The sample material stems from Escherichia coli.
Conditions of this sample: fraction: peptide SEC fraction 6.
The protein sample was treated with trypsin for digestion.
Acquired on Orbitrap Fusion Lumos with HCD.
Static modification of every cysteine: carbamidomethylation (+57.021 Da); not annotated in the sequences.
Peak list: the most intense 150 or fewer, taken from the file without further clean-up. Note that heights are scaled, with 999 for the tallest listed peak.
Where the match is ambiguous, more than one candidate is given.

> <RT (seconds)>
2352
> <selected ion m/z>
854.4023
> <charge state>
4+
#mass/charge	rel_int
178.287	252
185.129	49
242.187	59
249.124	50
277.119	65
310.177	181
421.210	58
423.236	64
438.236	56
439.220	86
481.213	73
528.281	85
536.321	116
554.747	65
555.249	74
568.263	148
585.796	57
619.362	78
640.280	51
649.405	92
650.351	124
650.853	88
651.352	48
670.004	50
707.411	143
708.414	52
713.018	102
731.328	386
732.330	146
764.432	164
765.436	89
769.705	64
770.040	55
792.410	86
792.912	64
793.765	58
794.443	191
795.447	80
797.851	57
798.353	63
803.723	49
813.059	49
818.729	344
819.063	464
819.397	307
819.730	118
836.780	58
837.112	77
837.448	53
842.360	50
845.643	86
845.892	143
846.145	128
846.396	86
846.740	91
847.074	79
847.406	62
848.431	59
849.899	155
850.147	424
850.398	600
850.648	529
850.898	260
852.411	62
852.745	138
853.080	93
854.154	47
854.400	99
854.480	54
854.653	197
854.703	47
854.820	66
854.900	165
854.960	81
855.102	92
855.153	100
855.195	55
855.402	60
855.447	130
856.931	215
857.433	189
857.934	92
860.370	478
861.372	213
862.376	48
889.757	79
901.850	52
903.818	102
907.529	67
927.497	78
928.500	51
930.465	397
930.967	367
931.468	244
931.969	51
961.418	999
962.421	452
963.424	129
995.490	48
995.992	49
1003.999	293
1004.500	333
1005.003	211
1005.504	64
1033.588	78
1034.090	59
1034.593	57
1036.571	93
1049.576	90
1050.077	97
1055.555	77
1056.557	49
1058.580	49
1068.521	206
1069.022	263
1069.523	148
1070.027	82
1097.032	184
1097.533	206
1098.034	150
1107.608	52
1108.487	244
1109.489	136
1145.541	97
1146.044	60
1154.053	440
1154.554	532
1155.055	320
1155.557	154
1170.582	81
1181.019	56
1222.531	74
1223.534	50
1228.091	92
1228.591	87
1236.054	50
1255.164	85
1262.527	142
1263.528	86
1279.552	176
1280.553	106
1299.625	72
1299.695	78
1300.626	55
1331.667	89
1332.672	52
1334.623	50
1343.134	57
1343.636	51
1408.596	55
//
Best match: IATHILDYQDEGKVEFFEGNFTEYEEYK (0.99)
Mods: none; Chemical formula: C157H220N34O52; Calculated mass: 3413.5616 Da; Mass error: +5.4 ppm; Bonds covered: 22 of 27; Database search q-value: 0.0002; Protein match: Energy-dependent translational throttle protein EttA (ettA, P0A9W4); Position in protein: 507-534; Protein's organism: Escherichia coli; Observed mass: 3413.580 Da
Annotated peaks: 185.129 = b(2); 249.124 = int. FT; 277.119 = int. EF; 310.177 = y(2); 421.210 = y(3)-H2O; 423.236 = b(4); 439.220 = y(3); 481.213 = y(7)++; 528.281 = b(9)++; 536.321 = b(5); 554.747 = y(8)++; 555.249 = y(8)++ 13C; 568.263 = y(4); 585.796 = b(10)++; 640.280 = y(10)++; 649.405 = b(6); 731.328 = y(5); 732.330 = y(5) 13C; 764.432 = b(7); 765.436 = b(7) 13C; 769.705 = b(20)+++; 770.040 = b(20)+++ 13C; 792.410 = b(14)++; 792.912 = b(14)++ 13C; 818.729 = b(21)+++; 819.063 = b(21)+++ 13C; 819.397 = b(21)+++ 13C2; 819.730 = b(21)+++ 13C3; 842.360 = y(6)-H2O; 849.899 = parent-H2O++++; 850.147 = parent-NH3++++; 850.398 = parent-NH3++++ 13C; 850.648 = parent-NH3++++ 13C2; 850.898 = parent-NH3++++ 13C3; 852.411 = b(22)+++; 852.745 = b(22)+++ 13C; 853.080 = b(22)+++ 13C2; 854.400 = parent++++; 854.653 = parent++++ 13C; 854.900 = parent++++ 13C2; 855.153 = parent++++ 13C3; 856.931 = b(15)++; 857.433 = b(15)++ 13C; 857.934 = b(15)++ 13C2; 860.370 = y(6); 861.372 = y(6) 13C; 862.376 = y(6) 13C2; 927.497 = b(8); 928.500 = b(8) 13C; 930.465 = b(16)++; 930.967 = b(16)++ 13C; 931.468 = b(16)++ 13C2; 931.969 = b(16)++ 13C3; 961.418 = y(7); 962.421 = y(7) 13C; 963.424 = y(7) 13C2; 995.490 = b(17)-NH3++; 995.992 = b(17)-NH3++ 13C; 1003.999 = b(17)++; 1004.500 = b(17)++ 13C; 1005.003 = b(17)++ 13C2; 1005.504 = b(17)++ 13C3; 1055.555 = b(9); 1056.557 = b(9) 13C; 1068.521 = b(18)++; 1069.022 = b(18)++ 13C; 1069.523 = b(18)++ 13C2; 1070.027 = b(18)++ 13C3; 1097.032 = b(19)++; 1097.533 = b(19)++ 13C; 1098.034 = b(19)++ 13C2; 1108.487 = y(8); 1109.489 = y(8) 13C; 1145.541 = b(20)-NH3++; 1146.044 = b(20)-NH3++ 13C; 1154.053 = b(20)++; 1154.554 = b(20)++ 13C; 1155.055 = b(20)++ 13C2; 1155.557 = b(20)++ 13C3; 1170.582 = b(10); 1222.531 = y(9); 1223.534 = y(9) 13C; 1262.527 = y(10)-NH3; 1263.528 = y(10)-NH3 13C; 1279.552 = y(10); 1280.553 = y(10) 13C; 1299.625 = b(11); 1300.626 = b(11) 13C; 1408.596 = y(11)